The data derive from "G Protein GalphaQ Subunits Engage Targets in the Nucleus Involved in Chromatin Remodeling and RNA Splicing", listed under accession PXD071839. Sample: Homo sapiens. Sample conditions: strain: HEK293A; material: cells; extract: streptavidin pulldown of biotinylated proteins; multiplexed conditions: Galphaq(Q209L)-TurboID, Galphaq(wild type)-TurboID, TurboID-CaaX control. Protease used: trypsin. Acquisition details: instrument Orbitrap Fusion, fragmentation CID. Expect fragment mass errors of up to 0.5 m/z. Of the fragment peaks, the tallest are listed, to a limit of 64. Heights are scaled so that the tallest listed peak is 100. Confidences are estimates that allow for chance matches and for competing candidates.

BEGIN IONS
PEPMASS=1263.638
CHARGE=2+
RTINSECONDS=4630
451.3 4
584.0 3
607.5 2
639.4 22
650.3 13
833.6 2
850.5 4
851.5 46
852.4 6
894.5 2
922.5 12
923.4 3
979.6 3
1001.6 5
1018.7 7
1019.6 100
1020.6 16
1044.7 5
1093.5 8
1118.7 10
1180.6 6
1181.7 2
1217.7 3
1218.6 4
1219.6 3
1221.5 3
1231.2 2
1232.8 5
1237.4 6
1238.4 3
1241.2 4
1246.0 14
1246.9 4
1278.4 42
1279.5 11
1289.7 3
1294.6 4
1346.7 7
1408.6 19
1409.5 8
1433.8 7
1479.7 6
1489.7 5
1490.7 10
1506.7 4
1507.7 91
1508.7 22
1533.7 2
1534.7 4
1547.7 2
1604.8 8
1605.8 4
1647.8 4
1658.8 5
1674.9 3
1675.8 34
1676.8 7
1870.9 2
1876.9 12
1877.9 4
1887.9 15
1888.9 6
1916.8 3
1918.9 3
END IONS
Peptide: (tmtpro)-TEDSNAGNSGGNVPAPDSTK(tmtpro) [99%]
Modified residues: a TMTpro tag on the N-terminus and a TMTpro tag on K20 | Molecular formula: C91[13C]14H170N26[15N]4O41 | Explained intensity: 77% | Bond coverage: 12 of 19 | Protein: Golgin subfamily A member 3 (GOLGA3, Q08378) | Protein positions: 251-270 | Organism: Homo sapiens | Order not fixed by the main ion series: T1-D3, S4-N5, A6-G7, P14-A15, P16-D17, S18-T19
Matched peaks: 451.3 (y1) | 639.4 (y3) | 650.3 (b3) | 851.5 (y5) | 852.4 (y5+i) | 894.5 (a6) | 922.5 (b6 or y6) | 979.6 (b7) | 1001.6 (y7-H2O) | 1019.6 (y7) | 1020.6 (y7+i) | 1093.5 (b8) | 1118.7 (y8) | 1180.6 (b9) | 1181.7 (b9+i) | 1232.8 (y9) | 1289.7 (y10) | 1294.6 (b11) | 1346.7 (y11) | 1408.6 (b12) | 1409.5 (b12+i) | 1433.8 (y12) | 1479.7 (a13) | 1489.7 (b13-H2O) | 1490.7 (b13-NH3) | 1507.7 (b13) | 1508.7 (b13+i) | 1547.7 (y13) | 1647.8 (a15) | 1675.8 (y15) | 1676.8 (y15+i) | 1870.9 (b17-NH3) | 1876.9 (y17) | 1877.9 (y17+i) | 1887.9 (b17) | 1888.9 (b17+i)